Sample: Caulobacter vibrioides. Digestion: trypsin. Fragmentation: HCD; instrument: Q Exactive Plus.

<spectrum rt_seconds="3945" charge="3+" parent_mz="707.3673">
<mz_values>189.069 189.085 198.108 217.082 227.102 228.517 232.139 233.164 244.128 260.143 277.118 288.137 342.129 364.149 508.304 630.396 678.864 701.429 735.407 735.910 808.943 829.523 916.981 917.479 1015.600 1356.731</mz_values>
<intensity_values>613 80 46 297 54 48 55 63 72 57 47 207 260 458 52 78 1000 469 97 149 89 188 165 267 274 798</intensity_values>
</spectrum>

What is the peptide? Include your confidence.
1) MGVSEFLPEDWKAATLLGR 99%

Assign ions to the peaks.
y12²⁺ = 678.86; y12 = 1356.73; b2 = 189.07; y7 = 701.43; internal SEF = 364.15; internal SE = 217.08; y9 = 1015.60; y16²⁺+i = 917.48; internal PED = 342.13; b3 = 288.14; y8 = 829.52; y16²⁺ = 916.98; y13²⁺+i = 735.91; y13²⁺ = 735.41; y14²⁺ = 808.94; internal SE-CO = 189.09; y6 = 630.40; internal GVS = 244.13; a3 = 260.14; y2 = 232.14; internal PE = 227.10; y9²⁺ = 508.30; internal EF = 277.12

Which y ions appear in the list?
y2, y6, y7, y8, y9, y12, y13, y14 and y16.

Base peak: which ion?
m/z 678.864 corresponds to y12²⁺, i.e. the last 12 residues (PEDWKAATLLGR), charge 2+.

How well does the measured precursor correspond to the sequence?
theoretical_mz=707.3663; error=+1.3 ppm.

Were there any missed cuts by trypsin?
No cut occurred after K12, so the count is 1.